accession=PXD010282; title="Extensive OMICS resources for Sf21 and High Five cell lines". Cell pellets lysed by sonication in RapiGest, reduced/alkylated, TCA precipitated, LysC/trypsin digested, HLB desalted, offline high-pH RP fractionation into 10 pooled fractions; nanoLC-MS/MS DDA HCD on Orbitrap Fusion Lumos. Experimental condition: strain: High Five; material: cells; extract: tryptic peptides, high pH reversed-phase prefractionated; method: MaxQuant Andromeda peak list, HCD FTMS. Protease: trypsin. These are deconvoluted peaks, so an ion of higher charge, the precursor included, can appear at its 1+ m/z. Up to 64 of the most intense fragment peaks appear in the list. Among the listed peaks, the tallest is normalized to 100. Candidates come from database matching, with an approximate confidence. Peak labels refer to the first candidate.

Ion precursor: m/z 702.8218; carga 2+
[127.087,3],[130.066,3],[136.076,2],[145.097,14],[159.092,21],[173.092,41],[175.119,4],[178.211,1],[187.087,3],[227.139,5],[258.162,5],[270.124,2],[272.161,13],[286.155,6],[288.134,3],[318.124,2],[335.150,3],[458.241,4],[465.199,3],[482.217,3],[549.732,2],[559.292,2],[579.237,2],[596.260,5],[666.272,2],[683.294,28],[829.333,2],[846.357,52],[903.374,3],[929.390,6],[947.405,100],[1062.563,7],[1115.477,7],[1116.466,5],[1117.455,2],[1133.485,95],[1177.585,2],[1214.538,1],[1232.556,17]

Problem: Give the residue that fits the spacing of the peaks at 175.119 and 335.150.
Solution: The observed gap, 160.031, agrees with the residue mass of cysteine (C) with carbamidomethylation, 160.031.

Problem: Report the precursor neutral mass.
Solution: The expression (m/z − 1.00728) × 2 evaluates to 1403.629 Da.

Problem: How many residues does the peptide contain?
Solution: A total of 11 residues.

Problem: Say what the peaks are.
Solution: y7 = 947.405, y8 = 1133.485, y6 = 846.357, b2 = 173.092, y5 = 683.294, Imm-W = 159.092, y9 = 1232.556, a2 = 145.097, b3 = 272.161, y8-H2O = 1115.477, int VW = 286.155, y7-H2O = 929.390, y4 = 596.260, y8-NH3 = 1116.466, int VW-CO = 258.162, b4 = 458.241, y1 = 175.119, y3 = 482.217, int WT = 288.134, y2 = 335.150, y2-NH3 = 318.124, y4-NH3 = 579.237, y6-NH3 = 829.333, b5 = 559.292, y5-NH3 = 666.272, Imm-Y = 136.076, int WT-H2O = 270.124, y9-H2O = 1214.538

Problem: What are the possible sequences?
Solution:
1. TAVWTYSNFC[Carbamidomethyl]R - near certain

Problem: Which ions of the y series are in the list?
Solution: y1, y2, y3, y4, y5, y6, y7, y8 and y9.

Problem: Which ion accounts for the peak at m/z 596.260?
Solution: m/z 596.260 = y4; the last 4 residues (NFCR), charge 1+.

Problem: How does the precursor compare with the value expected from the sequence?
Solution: m/z calculated: 702.8219. Resulting error: -0.1 ppm.

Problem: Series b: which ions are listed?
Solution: b2, b3, b4 and b5.